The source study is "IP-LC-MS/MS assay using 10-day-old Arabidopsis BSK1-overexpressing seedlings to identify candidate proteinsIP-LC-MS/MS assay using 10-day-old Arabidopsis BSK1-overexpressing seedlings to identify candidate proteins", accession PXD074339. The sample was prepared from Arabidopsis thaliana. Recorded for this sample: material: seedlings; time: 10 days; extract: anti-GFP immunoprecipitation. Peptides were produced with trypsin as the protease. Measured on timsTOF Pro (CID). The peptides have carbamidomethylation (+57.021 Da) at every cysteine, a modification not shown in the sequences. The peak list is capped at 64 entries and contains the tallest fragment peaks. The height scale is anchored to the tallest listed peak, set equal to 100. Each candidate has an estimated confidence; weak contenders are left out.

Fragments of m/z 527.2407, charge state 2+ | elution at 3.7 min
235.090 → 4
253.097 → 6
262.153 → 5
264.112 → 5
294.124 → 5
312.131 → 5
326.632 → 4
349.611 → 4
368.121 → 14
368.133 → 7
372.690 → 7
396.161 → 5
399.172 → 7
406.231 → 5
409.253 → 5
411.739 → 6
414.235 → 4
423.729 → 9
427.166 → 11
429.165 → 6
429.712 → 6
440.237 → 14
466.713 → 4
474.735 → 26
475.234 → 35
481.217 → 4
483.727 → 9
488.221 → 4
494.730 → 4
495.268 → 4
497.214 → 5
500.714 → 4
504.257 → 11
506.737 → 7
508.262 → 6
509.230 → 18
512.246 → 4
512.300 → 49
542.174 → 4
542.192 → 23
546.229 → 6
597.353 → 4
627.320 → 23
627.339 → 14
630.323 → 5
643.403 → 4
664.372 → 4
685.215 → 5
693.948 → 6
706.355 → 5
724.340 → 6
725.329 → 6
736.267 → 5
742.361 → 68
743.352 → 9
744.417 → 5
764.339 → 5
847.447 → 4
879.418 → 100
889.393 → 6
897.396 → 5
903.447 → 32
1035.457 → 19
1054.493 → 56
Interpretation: SSHDDHLSR
Est. probability: 0.99
Competing matches: none
Modifications: none
Chemical formula: C41H64N16O17
Calculated monoisotopic mass: 1052.4635 Da
Precursor error: +3.1 ppm
Explained intensity: 41%
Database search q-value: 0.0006
Cleavage: one end was not made by the enzyme
Fragment ions:
* 879.418 = y7+
* 742.361 = y6+
* 512.300 = y4+
* 542.192 = b5+
* 627.320 = y5+
* 427.166 = b4+
* 483.727 = y8++
* 725.329 = y6-NH3+
* 724.340 = y6-H2O+
* 294.124 = b3-H2O+
* 312.131 = b3+
* 262.153 = y2+
* 495.268 = y4-NH3+